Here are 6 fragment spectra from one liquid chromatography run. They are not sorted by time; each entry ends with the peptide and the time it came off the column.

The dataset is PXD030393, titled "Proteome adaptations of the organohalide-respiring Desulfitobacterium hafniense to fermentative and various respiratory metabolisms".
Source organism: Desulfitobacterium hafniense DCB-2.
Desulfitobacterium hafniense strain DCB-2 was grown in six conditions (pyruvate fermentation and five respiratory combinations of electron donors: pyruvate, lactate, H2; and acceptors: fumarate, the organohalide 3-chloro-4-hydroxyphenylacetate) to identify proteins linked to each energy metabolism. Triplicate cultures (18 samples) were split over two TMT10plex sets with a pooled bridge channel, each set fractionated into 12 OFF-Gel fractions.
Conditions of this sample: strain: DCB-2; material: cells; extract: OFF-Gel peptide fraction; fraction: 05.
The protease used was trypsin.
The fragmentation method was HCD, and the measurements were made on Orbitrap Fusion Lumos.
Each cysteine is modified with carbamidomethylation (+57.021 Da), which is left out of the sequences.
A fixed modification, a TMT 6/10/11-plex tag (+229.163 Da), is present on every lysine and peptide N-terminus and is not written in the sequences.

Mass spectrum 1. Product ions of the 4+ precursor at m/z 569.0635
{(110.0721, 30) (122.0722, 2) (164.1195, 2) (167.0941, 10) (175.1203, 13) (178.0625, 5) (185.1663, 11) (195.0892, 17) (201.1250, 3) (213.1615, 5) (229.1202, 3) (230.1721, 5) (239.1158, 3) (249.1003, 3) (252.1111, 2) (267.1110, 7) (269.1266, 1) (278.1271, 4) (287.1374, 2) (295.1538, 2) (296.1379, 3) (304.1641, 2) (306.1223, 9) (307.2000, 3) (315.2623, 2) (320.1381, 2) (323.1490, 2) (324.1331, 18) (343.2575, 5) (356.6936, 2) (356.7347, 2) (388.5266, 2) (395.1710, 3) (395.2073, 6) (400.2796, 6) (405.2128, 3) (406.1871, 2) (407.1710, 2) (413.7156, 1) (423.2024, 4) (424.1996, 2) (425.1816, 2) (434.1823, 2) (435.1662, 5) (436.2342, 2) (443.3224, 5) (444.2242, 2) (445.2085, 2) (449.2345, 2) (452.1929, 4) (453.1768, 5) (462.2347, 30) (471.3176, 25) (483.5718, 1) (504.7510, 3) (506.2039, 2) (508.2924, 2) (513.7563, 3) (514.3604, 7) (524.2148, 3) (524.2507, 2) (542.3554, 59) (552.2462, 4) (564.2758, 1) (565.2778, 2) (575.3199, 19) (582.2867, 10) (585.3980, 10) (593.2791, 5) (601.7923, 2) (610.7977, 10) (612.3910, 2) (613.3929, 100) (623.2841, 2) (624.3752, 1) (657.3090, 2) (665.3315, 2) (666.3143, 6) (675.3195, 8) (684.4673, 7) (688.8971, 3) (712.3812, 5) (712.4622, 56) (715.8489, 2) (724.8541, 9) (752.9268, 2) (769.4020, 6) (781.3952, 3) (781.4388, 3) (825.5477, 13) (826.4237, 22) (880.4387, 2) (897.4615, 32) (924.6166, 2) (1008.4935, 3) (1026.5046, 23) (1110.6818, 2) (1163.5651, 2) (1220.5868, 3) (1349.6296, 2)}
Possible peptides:
#1 LGAAAVIVEGHEAGGHLGTER, probability 0.99
Assigned peaks: 175.1203 (y1 +R), 304.1641 (y2 +E), 405.2128 (y3 +T), 462.2347 (y4 +G), 575.3199 (y5 +L), 712.3812 (y6 +H), 356.6936 (y6^2), 769.4020 (y7 +G), 826.4237 (y8 +G), 413.7156 (y8^2), 897.4615 (y9 +A), 449.2345 (y9^2), 1026.5046 (y10 +E), 513.7563 (y10^2), 1163.5651 (y11 +H), 582.2867 (y11^2), 388.5266 (y11^3), 1220.5868 (y12 +G), 610.7977 (y12^2), 1349.6296 (y13 +E), 675.3195 (y13^2), 724.8541 (y14^2 +V), 483.5718 (y14^3), 781.3952 (y15^2 +I), 343.2575 (b1 +L), 400.2796 (b2 +G), 471.3176 (b3 +A), 542.3554 (b4 +A), 613.3929 (b5 +A), 712.4622 (b6 +V), 825.5477 (b7 +I), 924.6166 (b8 +V), 1110.6818 (b10 +EG), 624.3752 (b11^2 +H), 688.8971 (b12^2 +E), 752.9268 (b14^2 +AG), 781.4388 (b15^2 +G), 287.1374 (y2-NH3), 444.2242 (y4-H2O), 445.2085 (y4-NH3), 880.4387 (y9-NH3), 1008.4935 (y10-H2O), 504.7510 (y10-H2O^2), 601.7923 (y12-H2O^2), 666.3143 (y13-H2O^2), 715.8489 (y14-H2O^2), 315.2623 (a1), 443.3224 (a3), 514.3604 (a4), 585.3980 (a5), 684.4673 (a6), 167.0941 (int GH-CO), 185.1663 (int VI-CO), 195.0892 (int GH), 201.1250 (int VE-CO), 213.1615 (int VI), 229.1202 (int VE), 239.1158 (int HE-CO), 249.1003 (int HE-H2O), 252.1111 (int GGH), 267.1110 (int HE), 306.1223 (int EGH-H2O), 323.1490 (int AGGH), 324.1331 (int EGH), 395.1710 (int GHEA), 423.2024 (int VEGH), 453.1768 (int EGHE), 110.0721 (imm. H), 230.1721 (intact tag)
Elution time: 79.5 minutes

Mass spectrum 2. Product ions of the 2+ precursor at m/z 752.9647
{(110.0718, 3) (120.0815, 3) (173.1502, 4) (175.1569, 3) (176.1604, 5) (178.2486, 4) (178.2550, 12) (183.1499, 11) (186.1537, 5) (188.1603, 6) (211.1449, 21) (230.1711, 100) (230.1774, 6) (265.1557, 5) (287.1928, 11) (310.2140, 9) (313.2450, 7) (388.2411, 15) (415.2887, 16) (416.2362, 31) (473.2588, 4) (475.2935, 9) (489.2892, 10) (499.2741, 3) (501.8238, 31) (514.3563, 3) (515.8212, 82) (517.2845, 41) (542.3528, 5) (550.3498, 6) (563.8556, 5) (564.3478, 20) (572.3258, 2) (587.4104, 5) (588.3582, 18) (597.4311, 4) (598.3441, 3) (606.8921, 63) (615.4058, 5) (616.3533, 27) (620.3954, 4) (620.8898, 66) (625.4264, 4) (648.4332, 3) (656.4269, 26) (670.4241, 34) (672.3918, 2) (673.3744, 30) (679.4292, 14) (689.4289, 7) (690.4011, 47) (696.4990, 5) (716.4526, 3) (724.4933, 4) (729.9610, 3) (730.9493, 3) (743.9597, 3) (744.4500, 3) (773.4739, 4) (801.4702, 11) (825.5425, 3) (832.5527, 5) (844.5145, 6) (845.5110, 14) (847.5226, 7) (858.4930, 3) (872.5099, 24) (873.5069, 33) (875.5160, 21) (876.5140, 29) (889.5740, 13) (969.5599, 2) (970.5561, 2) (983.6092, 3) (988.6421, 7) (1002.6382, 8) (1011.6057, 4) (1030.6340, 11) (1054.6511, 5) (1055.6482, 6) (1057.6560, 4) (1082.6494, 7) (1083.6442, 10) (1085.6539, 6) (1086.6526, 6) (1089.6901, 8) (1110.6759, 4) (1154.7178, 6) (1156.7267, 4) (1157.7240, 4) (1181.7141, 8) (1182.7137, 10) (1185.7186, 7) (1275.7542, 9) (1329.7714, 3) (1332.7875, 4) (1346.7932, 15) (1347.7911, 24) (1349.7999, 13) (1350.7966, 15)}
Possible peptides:
#1 GETVGKPLVF, probability 0.99
Assigned peaks: 265.1557 (y2 +VF), 475.2935 (y4 +PL), 832.5527 (y5 +K), 889.5740 (y6 +G), 988.6421 (y7 +V), 1089.6901 (y8 +T), 287.1928 (b1 +G), 416.2362 (b2 +E), 517.2845 (b3 +T), 616.3533 (b4 +V), 673.3744 (b5 +G), 1030.6340 (b6 +K), 515.8212 (b6^2), 564.3478 (b7^2 +P), 620.8898 (b8^2 +L), 670.4241 (b9^2 +V), 499.2741 (b3-H2O), 598.3441 (b4-H2O), 388.2411 (a2), 489.2892 (a3), 588.3582 (a4), 1002.6382 (a6), 743.9597 (parent-H2O^2), 744.4500 (parent-NH3^2), 310.2140 (int PLV), 514.3563 (int VGK), 615.4058 (int TVGK), 625.4264 (int GKPL), 120.0815 (imm. F), 230.1711 (intact tag)
Elution time: 95.1 minutes

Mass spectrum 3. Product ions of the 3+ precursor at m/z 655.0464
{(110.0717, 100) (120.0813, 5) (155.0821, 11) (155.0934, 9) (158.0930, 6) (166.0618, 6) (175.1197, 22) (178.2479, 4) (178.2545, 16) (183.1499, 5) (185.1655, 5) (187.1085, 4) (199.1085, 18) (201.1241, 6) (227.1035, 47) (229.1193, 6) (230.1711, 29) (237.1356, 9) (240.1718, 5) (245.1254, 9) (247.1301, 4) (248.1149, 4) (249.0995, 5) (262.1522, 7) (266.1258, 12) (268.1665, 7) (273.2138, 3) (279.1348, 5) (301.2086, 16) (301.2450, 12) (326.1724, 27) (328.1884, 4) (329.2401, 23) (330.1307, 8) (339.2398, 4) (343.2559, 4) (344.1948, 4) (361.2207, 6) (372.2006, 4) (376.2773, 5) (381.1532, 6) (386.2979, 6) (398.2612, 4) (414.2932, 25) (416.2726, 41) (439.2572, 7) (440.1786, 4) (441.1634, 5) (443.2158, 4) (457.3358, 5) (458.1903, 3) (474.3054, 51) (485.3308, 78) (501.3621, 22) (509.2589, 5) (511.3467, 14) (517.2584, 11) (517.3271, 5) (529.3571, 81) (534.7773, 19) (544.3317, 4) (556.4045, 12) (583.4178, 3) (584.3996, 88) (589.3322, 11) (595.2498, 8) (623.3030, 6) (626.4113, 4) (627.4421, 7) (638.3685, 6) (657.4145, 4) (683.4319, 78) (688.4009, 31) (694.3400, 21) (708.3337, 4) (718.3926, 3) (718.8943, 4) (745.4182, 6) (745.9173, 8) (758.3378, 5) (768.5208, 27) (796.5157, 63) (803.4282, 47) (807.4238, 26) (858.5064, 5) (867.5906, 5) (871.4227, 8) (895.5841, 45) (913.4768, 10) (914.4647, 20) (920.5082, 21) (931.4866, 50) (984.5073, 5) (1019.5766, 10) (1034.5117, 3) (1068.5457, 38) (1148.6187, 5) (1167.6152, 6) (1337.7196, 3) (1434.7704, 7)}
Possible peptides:
#1 VSIPGLVHQDVDLVSR, probability 0.99
Assigned peaks: 175.1197 (y1 +R), 262.1522 (y2 +S), 361.2207 (y3 +V), 474.3054 (y4 +L), 589.3322 (y5 +D), 688.4009 (y6 +V), 803.4282 (y7 +D), 931.4866 (y8 +Q), 1068.5457 (y9 +H), 534.7773 (y9^2), 1167.6152 (y10 +V), 1337.7196 (y12 +GL), 1434.7704 (y13 +P), 329.2401 (b1 +V), 416.2726 (b2 +S), 529.3571 (b3 +I), 626.4113 (b4 +P), 683.4319 (b5 +G), 796.5157 (b6 +L), 895.5841 (b7 +V), 638.3685 (b10^2 +HQD), 745.4182 (b12^2 +VD), 158.0930 (y1-NH3), 245.1254 (y2-NH3), 344.1948 (y3-NH3), 913.4768 (y8-H2O), 914.4647 (y8-NH3), 398.2612 (b2-H2O), 511.3467 (b3-H2O), 301.2450 (a1), 501.3621 (a3), 768.5208 (a6), 867.5906 (a7), 155.0821 (int PG), 187.1085 (int VS), 201.1241 (int SI), 229.1193 (int DL), 237.1356 (int VH), 266.1258 (int HQ), 268.1665 (int IPG), 328.1884 (int VDL), 330.1307 (int DVD), 381.1532 (int HQD), 443.2158 (int DVDL), 458.1903 (int QDVD), 110.0717 (imm. H), 230.1711 (intact tag), 745.9173 (b12^2 iso1)
Elution time: 97.8 minutes

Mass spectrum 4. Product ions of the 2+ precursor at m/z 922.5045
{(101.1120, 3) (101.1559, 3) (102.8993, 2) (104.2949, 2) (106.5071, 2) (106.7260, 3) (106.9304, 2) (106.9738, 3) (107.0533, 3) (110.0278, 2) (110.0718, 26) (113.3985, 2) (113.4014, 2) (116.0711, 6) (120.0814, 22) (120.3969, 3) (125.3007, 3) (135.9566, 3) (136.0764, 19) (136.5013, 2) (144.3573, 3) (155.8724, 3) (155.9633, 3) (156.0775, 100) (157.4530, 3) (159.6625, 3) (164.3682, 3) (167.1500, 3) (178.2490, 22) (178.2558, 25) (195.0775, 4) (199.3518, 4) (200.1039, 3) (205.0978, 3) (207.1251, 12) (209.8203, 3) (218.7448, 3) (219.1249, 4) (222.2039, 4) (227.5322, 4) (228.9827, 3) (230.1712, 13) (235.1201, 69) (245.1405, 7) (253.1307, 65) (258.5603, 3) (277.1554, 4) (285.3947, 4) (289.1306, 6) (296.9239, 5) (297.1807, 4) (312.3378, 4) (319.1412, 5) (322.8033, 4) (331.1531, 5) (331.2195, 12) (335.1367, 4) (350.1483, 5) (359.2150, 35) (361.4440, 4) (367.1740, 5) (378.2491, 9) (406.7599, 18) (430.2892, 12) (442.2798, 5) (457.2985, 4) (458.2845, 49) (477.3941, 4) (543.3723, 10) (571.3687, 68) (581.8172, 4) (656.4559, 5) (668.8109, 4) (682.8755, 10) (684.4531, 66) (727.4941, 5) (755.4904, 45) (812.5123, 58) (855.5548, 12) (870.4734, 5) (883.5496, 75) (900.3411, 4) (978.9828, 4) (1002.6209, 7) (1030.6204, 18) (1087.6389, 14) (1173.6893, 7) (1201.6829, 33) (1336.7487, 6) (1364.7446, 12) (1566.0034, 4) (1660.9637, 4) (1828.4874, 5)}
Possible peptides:
#1 EVLLAGAFGNYLNPH, probability 0.99
Assigned peaks: 156.0775 (y1 +H), 253.1307 (y2 +P), 367.1740 (y3 +N), 359.2150 (b1 +E), 458.2845 (b2 +V), 571.3687 (b3 +L), 684.4531 (b4 +L), 755.4904 (b5 +A), 812.5123 (b6 +G), 883.5496 (b7 +A), 1030.6204 (b8 +F), 1087.6389 (b9 +G), 1201.6829 (b10 +N), 1364.7446 (b11 +Y), 235.1201 (y2-H2O), 350.1483 (y3-NH3), 331.2195 (a1), 430.2892 (a2), 543.3723 (a3), 656.4559 (a4), 727.4941 (a5), 855.5548 (a7), 1002.6209 (a8), 1173.6893 (a10), 1336.7487 (a11), 200.1039 (int AGA), 205.0978 (int FG), 277.1554 (int YL), 319.1412 (int FGN), 335.1367 (int GNY), 110.0718 (imm. H), 120.0814 (imm. F), 136.0764 (imm. Y), 230.1712 (intact tag)
Elution time: 114.9 minutes

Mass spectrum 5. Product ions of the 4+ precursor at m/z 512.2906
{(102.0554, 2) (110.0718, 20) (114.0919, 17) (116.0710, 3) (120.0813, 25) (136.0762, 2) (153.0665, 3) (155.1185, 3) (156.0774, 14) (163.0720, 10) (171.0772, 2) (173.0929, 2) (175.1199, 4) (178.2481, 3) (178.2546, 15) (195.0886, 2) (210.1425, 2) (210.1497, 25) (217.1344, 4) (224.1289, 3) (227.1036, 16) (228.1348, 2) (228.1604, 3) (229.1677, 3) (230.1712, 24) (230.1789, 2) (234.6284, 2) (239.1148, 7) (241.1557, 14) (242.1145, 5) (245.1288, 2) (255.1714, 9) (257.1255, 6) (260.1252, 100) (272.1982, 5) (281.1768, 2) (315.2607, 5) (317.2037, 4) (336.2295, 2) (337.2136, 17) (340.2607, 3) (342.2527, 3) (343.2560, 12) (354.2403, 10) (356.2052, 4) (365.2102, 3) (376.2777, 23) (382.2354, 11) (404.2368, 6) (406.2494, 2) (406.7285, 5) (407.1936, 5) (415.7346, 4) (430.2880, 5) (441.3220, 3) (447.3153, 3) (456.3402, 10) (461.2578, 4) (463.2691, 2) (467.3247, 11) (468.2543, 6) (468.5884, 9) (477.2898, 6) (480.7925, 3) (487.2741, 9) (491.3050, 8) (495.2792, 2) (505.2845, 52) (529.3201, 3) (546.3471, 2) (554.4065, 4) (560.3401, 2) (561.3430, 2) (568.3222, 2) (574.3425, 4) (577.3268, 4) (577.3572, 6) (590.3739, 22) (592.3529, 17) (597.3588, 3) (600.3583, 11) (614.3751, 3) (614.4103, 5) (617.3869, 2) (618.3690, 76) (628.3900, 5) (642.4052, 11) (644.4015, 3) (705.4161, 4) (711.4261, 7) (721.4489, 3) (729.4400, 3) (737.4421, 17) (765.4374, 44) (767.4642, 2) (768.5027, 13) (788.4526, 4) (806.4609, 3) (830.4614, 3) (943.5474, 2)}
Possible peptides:
#1 LLGESM(ox)QVLTHTDK, probability 0.99
Assigned peaks: 376.2777 (y1 +K), 491.3050 (y2 +D), 592.3529 (y3 +T), 365.2102 (y4^2 +H), 830.4614 (y5 +T), 415.7346 (y5^2), 943.5474 (y6 +L), 343.2560 (b1 +L), 456.3402 (b2 +L), 642.4052 (b4 +GE), 729.4400 (b5 +S), 574.3425 (y3-H2O), 356.2052 (y4-H2O^2), 406.7285 (y5-H2O^2), 463.2691 (y6-H2O^2), 577.3268 (y8-NH3^2), 711.4261 (b5-H2O), 315.2607 (a1), 614.4103 (a4), 102.0554 (imm. E), 110.0718 (imm. H), 230.1712 (intact tag)
Elution time: 83.6 minutes

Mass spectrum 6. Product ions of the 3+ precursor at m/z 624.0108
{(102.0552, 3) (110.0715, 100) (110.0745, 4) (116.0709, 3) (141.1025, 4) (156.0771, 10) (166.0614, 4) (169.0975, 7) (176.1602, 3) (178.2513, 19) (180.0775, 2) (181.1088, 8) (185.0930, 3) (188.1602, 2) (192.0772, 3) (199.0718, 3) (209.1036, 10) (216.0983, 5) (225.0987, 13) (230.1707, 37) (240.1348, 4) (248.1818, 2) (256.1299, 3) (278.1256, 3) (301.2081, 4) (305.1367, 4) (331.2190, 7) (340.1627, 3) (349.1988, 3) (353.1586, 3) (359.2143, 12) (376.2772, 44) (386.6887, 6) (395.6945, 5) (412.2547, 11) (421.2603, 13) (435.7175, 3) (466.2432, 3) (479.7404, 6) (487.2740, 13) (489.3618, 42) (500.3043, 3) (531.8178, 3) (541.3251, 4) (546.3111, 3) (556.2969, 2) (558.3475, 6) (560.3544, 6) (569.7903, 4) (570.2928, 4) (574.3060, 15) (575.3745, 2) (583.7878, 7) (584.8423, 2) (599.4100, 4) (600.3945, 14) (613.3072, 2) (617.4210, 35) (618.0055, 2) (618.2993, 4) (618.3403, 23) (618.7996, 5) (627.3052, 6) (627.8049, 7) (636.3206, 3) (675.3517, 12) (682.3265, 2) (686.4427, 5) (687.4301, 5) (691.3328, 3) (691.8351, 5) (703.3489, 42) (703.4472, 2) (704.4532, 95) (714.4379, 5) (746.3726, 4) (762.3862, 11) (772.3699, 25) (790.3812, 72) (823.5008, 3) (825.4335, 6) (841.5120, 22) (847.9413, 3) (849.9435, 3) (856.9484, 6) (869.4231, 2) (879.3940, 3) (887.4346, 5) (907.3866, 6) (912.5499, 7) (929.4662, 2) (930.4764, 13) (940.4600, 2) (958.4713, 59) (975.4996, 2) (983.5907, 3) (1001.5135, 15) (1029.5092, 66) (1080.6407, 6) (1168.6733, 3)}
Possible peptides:
#1 EQSESPAAHSQLK, probability 0.99
Assigned peaks: 376.2772 (y1 +K), 489.3618 (y2 +L), 617.4210 (y3 +Q), 704.4532 (y4 +S), 841.5120 (y5 +H), 421.2603 (y5^2), 912.5499 (y6 +A), 983.5907 (y7 +A), 1080.6407 (y8 +P), 359.2143 (b1 +E), 487.2740 (b2 +Q), 574.3060 (b3 +S), 703.3489 (b4 +E), 790.3812 (b5 +S), 887.4346 (b6 +P), 958.4713 (b7 +A), 1029.5092 (b8 +A), 583.7878 (b9^2 +H), 627.3052 (b10^2 +S), 691.3328 (b11^2 +Q), 599.4100 (y3-H2O), 600.3945 (y3-NH3), 686.4427 (y4-H2O), 687.4301 (y4-NH3), 823.5008 (y5-H2O), 412.2547 (y5-H2O^2), 531.8178 (y8-H2O^2), 556.2969 (b3-H2O), 772.3699 (b5-H2O), 869.4231 (b6-H2O), 940.4600 (b7-H2O), 618.2993 (b10-H2O^2), 682.3265 (b11-H2O^2), 331.2190 (a1), 546.3111 (a3), 675.3517 (a4), 762.3862 (a5), 930.4764 (a7), 1001.5135 (a8), 618.0055 (parent-H2O^3), 618.3403 (parent-NH3^3), 141.1025 (int PA-CO), 169.0975 (int PA), 181.1088 (int AH-CO), 185.0930 (int SP), 209.1036 (int AH), 216.0983 (int QS), 225.0987 (int HS), 240.1348 (int PAA), 256.1299 (int SPA), 353.1586 (int HSQ), 466.2432 (int HSQL), 102.0552 (imm. E), 110.0715 (imm. H), 230.1707 (intact tag), 618.7996 (b10-H2O^2 iso1), 627.8049 (b10^2 iso1)
Elution time: 53.7 minutes